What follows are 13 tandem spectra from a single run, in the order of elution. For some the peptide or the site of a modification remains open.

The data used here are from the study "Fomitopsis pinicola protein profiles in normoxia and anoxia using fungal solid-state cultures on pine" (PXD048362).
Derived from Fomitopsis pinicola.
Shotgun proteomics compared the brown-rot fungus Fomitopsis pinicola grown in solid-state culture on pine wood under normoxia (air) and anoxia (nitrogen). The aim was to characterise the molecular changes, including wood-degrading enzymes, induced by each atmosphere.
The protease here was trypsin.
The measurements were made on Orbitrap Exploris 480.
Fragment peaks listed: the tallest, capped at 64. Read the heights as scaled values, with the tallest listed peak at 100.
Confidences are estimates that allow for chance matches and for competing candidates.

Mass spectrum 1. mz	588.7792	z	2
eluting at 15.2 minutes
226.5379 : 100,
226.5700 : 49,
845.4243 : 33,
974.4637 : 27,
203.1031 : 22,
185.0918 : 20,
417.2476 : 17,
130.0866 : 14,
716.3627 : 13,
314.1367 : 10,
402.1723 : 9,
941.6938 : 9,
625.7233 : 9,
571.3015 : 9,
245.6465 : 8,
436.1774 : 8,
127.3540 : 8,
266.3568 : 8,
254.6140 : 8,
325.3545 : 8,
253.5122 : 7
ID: TTEENNALER
Match confidence: 90%
Could also be: n/a
Chemical formula: C46H77N15O21; Calculated mass: 1175.5418 Da; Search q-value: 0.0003; Protein: Ig-like domain-containing protein (FOMPIDRAFT_1120276, S8EEC8); Observed mass: 1175.544 Da
Ions assigned:
mz,ion
845.4243,y(7)
974.4637,y(8)
203.1031,b(2)
185.0918,b(2)-H2O
417.2476,y(3)
716.3627,y(6)
314.1367,b(3)-H2O

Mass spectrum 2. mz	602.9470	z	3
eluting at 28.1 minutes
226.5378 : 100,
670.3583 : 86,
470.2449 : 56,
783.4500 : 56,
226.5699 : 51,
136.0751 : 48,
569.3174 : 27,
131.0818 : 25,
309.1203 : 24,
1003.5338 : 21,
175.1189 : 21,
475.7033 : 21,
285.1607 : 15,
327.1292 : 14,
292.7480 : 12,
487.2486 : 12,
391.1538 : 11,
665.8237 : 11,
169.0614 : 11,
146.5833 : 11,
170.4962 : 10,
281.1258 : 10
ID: EGGTDETNGYITVGHTR
Match confidence: 90%
Could also be: n/a
Chemical formula: C74H115N23O30; Calculated mass: 1805.8180 Da; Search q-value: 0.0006; Observed mass: 1805.819 Da
Ions assigned:
mz,ion
670.3583,y(6)
470.2449,y(4)
783.4500,y(7)
136.0751,Y immonium
569.3174,y(5)
1003.5338,y(9)
175.1189,y(1)
285.1607,y(5) 2+
327.1292,b(4)-H2O
665.8237,y(12)-NH3 2+
169.0614,b(2)-H2O

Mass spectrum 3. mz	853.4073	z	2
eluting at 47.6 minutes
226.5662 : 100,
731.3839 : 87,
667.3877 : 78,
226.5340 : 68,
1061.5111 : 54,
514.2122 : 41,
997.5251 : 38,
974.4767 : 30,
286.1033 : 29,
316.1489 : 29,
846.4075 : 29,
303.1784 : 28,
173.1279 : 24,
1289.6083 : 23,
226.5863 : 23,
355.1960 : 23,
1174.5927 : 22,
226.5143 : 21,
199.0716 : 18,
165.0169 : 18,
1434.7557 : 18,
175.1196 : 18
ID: ESSLDLSQDPM[Oxidation]AIQR
Match confidence: 99%
Could also be: n/a
Chemical formula: C69H116N20O28S; Calculated mass: 1704.7989 Da; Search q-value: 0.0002; Protein: Iron-sulfur cluster biogenesis chaperone, mitochondrial (FOMPIDRAFT_1044710, S8G810); Observed mass: 1704.800 Da
Ions assigned:
mz,ion
731.3839,y(6)
667.3877,y(6)-CH4SO
1061.5111,y(9)
514.2122,b(5)-H2O
974.4767,y(8)
286.1033,b(3)-H2O
316.1489,int. SLD
846.4075,y(7)
303.1784,y(2)
1289.6083,y(11)
1174.5927,y(10)
199.0716,b(2)-H2O
175.1196,y(1)

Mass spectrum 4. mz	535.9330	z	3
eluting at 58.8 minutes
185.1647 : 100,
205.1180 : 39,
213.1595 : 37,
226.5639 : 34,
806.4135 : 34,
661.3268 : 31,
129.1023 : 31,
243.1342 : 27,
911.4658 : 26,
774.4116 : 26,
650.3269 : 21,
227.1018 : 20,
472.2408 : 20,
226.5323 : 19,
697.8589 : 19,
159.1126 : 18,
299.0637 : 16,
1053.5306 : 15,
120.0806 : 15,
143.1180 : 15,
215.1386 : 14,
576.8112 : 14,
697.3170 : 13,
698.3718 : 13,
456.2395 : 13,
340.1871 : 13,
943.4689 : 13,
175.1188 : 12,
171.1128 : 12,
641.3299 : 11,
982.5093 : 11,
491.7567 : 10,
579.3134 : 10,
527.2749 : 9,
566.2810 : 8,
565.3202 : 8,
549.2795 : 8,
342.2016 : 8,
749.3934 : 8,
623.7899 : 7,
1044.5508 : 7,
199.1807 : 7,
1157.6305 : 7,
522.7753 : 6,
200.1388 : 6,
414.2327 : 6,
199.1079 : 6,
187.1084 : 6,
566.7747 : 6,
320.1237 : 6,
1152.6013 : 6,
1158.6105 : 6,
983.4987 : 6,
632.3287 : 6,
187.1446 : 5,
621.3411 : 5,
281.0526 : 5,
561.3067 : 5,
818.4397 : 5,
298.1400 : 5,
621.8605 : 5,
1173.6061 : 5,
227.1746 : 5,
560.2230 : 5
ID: VLFDGMHGVTGPYGR
Match confidence: 99%
Could also be: n/a
Chemical formula: C72H108N20O20S; Calculated mass: 1604.7769 Da; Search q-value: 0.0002; Protein: phosphoglucomutase (alpha-D-glucose-1,6-bisphosphate-dependent) (FOMPIDRAFT_1022996, S8EFE5); Observed mass: 1604.777 Da
Ions assigned:
mz,ion
185.1647,a(2)
213.1595,b(2)
806.4135,y(8)
650.3269,y(6)
472.2408,y(9) 2+
120.0806,F immonium
697.3170,y(13) 2+
943.4689,y(9)
175.1188,y(1)
566.2810,y(11) 2+
549.2795,y(5)
749.3934,y(7)
623.7899,y(12) 2+
320.1237,int. FDG
Another precursor seems to contribute: LVLEVAAHLGENSVR, charge 3, m/z 536.30; its peaks: y(6) 661.3268, y(7) 774.4116, y(8) 911.4658, y(9) 982.5093

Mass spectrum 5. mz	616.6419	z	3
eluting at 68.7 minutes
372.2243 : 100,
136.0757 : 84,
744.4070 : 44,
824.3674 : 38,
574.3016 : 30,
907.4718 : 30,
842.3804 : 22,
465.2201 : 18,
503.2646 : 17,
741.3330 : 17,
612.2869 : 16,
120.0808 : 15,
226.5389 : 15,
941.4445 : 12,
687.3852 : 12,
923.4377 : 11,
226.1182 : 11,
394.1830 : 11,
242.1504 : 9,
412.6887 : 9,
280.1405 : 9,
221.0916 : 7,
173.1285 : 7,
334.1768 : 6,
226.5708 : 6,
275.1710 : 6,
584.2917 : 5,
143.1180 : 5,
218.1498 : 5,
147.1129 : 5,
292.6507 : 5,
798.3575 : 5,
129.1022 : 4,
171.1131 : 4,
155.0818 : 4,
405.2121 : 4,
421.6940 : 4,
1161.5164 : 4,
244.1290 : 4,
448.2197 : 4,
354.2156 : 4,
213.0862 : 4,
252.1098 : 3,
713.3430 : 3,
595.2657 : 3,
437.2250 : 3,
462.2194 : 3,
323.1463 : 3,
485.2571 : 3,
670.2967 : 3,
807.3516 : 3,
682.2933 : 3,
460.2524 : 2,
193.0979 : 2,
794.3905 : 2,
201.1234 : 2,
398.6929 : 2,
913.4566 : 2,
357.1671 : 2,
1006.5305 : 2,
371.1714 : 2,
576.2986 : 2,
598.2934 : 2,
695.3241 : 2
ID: AAHNAFETVYGLAMPGAK
Match confidence: 99%
Could also be: n/a
Chemical formula: C83H126N22O24S; Calculated mass: 1846.9036 Da; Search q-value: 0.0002; Protein: Aldehyde dehydrogenase domain-containing protein (FOMPIDRAFT_1131909, S8DX43); Observed mass: 1846.904 Da
Ions assigned:
mz,ion
372.2243,y(4)
136.0757,Y immonium
744.4070,y(8)
824.3674,b(8)-H2O
574.3016,y(6)
907.4718,y(9)
842.3804,b(8)
465.2201,b(5)
503.2646,y(5)
741.3330,b(7)
612.2869,b(6)
120.0808,F immonium
941.4445,b(9)
687.3852,y(7)
923.4377,b(9)-H2O
226.1182,int. PGA
394.1830,b(4)
242.1504,int. GLA
412.6887,b(8)-H2O 2+
280.1405,b(3)
221.0916,int. YG
334.1768,int. YGL
275.1710,y(3)
584.2917,a(6)
143.1180,int. GL-CO
218.1498,y(2)
147.1129,y(1)
129.1022,y(1)-H2O
171.1131,int. GL
155.0818,int. PG
405.2121,int. YGLA
421.6940,b(8) 2+
354.2156,y(4)-H2O
252.1098,int. HN
595.2657,b(6)-NH3
437.2250,a(5)
462.2194,b(9)-H2O 2+
323.1463,int. AHN
193.0979,int. YG-CO
201.1234,y(2)-NH3
913.4566,a(9)
1006.5305,y(10)
371.1714,b(7) 2+

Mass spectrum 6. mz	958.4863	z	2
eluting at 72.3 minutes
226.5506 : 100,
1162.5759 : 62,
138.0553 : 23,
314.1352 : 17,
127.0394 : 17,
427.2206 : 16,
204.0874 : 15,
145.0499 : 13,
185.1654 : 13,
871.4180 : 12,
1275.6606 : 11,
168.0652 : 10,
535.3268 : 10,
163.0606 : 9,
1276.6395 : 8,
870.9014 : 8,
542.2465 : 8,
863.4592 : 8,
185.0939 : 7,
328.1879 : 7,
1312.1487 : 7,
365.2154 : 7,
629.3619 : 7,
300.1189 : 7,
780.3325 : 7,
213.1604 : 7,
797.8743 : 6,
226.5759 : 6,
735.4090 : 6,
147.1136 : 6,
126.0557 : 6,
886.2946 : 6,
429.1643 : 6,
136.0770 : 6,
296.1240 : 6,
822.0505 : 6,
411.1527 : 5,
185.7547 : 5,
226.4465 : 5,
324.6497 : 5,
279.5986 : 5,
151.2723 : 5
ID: VLDPSELPSDQEAGIAFK
Match confidence: 99%
Could also be: n/a
Chemical formula: C85H134N20O30; Calculated mass: 1914.9575 Da; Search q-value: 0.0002; Protein: FAD dependent oxidoreductase domain-containing protein (FOMPIDRAFT_1022029, S8G0B1); Observed mass: 1914.958 Da
Ions assigned:
mz,ion
1162.5759,y(11)
314.1352,int. PSE
427.2206,int. PSEL
185.1654,a(2)
1275.6606,y(12)
535.3268,y(5)
863.4592,y(8)
328.1879,b(3)
365.2154,y(3)
300.1189,int. DPS
213.1604,b(2)
735.4090,y(7)
147.1136,y(1)
429.1643,int. DPSE
296.1240,int. PSE-H2O

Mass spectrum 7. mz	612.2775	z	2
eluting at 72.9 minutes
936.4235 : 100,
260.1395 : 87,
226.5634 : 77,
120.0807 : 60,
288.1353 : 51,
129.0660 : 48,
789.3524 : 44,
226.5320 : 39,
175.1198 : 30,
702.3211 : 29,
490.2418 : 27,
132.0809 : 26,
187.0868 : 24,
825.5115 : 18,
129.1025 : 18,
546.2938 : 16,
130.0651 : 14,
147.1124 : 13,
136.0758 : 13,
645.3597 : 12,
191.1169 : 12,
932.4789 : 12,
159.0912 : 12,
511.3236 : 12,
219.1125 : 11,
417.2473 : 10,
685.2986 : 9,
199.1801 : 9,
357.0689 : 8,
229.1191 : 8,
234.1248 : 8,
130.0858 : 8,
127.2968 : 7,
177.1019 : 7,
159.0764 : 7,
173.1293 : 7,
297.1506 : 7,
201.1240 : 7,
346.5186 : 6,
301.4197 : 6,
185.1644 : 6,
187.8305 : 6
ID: TWFSPDWER
Match confidence: 99%
Could also be: n/a
Chemical formula: C58H74N14O16; Calculated mass: 1222.5407 Da; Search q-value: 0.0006; Protein: NADP-dependent oxidoreductase domain-containing protein (FOMPIDRAFT_1023018, S8EAD7); Observed mass: 1222.540 Da
Ions assigned:
mz,ion
936.4235,y(7)
260.1395,a(2)
120.0807,F immonium
288.1353,b(2)
789.3524,y(6)
175.1198,y(1)
702.3211,y(5)
490.2418,y(3)
159.0912,W immonium
685.2986,y(5)-NH3

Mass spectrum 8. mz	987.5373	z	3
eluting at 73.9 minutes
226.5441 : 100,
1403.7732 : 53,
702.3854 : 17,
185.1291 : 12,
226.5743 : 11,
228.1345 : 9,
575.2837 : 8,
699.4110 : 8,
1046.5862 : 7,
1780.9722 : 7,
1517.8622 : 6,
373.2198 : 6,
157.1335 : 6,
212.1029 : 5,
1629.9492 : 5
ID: AIVQSLSGNPNVTYIPSGGGHVLLNVPTR
Match confidence: 60%
Could also be: n/a
Observed mass: 2959.590 Da
Ions assigned:
mz,ion
1403.7732,y(14)
702.3854,y(14) 2+
185.1291,b(2)
228.1345,y(4)-NH3 2+
575.2837,int. PNVTY
699.4110,b(7)
1780.9722,y(17)
373.2198,y(3)
157.1335,a(2)
212.1029,int. NP

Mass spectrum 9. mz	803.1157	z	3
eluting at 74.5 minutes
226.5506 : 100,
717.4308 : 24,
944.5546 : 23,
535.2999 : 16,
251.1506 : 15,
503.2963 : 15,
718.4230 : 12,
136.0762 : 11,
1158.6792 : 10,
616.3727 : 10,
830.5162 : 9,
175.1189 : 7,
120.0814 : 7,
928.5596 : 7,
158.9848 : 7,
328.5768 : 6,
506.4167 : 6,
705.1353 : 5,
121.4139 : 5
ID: LHGVQPLSSQTTTLNLTLGSLAR
Match confidence: 90%
Could also be: n/a
Chemical formula: C104H179N31O34; Calculated mass: 2406.3231 Da; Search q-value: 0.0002; Protein: xylan 1,4-beta-xylosidase (FOMPIDRAFT_85022, S8E7L3); Observed mass: 2406.325 Da
Ions assigned:
mz,ion
717.4308,y(7)
944.5546,y(9)
535.2999,b(5)
251.1506,b(2)
503.2963,y(5)
1158.6792,y(11)
616.3727,y(6)
830.5162,y(8)
175.1189,y(1)

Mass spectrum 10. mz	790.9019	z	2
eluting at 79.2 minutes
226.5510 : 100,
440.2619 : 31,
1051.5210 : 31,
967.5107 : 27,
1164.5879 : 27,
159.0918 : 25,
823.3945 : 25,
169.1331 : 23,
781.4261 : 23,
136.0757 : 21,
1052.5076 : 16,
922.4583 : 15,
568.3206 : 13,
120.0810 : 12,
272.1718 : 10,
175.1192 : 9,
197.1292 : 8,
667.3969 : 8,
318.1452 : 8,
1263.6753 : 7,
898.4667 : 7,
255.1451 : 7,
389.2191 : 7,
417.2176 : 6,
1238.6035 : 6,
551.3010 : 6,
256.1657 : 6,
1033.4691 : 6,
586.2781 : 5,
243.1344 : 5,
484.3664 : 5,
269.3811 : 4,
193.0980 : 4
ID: YGPVIEVFEVEGSR
Match confidence: 90%
Could also be: n/a
Chemical formula: C72H109N17O23; Calculated mass: 1579.7882 Da; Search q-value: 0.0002; Observed mass: 1579.789 Da
Ions assigned:
mz,ion
1051.5210,y(9)
1164.5879,y(10)
823.3945,y(7)
136.0757,Y immonium
922.4583,y(8)
120.0810,F immonium
175.1192,y(1)
318.1452,b(3)
1263.6753,y(11)
389.2191,a(4)
417.2176,b(4)
193.0980,a(2)
Another precursor seems to contribute: AALESGQLAGYAGDVWNVQPAPR, charge 3, m/z 790.73; its peaks: b(3) 256.1657, y(2) 272.1718, y(4) 440.2619, y(5) 568.3206, b(10) 898.4667, y(8) 967.5107

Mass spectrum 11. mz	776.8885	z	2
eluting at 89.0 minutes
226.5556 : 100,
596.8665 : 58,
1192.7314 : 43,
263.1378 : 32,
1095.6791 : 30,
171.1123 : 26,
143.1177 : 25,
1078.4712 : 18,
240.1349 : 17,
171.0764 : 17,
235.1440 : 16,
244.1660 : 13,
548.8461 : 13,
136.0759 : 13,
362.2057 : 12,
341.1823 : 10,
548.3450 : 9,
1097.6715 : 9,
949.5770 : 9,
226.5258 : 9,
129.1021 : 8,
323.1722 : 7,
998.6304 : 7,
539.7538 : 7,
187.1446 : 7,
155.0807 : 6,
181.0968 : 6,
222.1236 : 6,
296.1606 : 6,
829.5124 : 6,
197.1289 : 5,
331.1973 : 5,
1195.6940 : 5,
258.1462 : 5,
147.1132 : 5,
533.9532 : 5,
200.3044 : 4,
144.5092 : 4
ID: YVVLPADFEDAWK
Match confidence: 90%
Could also be: n/a
Chemical formula: C75H105N15O21; Calculated mass: 1551.7609 Da; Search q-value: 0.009; Observed mass: 1551.762 Da
Ions assigned:
mz,ion
263.1378,b(2)
1078.4712,y(9)
235.1440,a(2)
136.0759,Y immonium
362.2057,b(3)
129.1021,y(1)-H2O
539.7538,y(9) 2+
147.1132,y(1)

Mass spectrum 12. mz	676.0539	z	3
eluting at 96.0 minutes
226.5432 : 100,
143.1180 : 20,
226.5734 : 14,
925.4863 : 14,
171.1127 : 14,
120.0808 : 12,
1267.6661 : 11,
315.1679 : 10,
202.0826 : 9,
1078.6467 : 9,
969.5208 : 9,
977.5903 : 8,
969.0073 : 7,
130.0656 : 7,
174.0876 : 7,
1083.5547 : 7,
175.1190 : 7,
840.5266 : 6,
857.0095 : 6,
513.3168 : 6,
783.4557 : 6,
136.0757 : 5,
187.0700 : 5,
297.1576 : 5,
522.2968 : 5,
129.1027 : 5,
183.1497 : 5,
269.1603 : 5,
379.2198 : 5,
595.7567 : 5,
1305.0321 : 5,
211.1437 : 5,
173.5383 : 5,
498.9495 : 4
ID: NSIFPLYLTHTLLPQLR
Match confidence: 90%
Could also be: n/a
Chemical formula: C96H152N24O24; Calculated mass: 2025.1411 Da; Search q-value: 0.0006; Protein: NAD-binding protein (FOMPIDRAFT_46859, S8DXV1); Observed mass: 2025.140 Da
Ions assigned:
mz,ion
120.0808,F immonium
315.1679,b(3)
202.0826,b(2)
1078.6467,y(9)
977.5903,y(8)
174.0876,a(2)
175.1190,y(1)
840.5266,y(7)
513.3168,y(4)
136.0757,Y immonium
297.1576,b(3)-H2O

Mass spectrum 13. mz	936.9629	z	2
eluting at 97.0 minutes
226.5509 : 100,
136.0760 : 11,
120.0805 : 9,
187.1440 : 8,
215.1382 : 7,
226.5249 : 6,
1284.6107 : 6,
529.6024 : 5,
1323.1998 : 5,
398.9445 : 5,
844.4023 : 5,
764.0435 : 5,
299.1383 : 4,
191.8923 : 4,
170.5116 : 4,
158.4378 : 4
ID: TLNPYWNESFDIFVK
Match confidence: 60%
Could also be: n/a
Observed mass: 1871.911 Da
Ions assigned:
mz,ion
136.0760,Y immonium
120.0805,F immonium
187.1440,a(2)
215.1382,b(2)
1284.6107,y(10)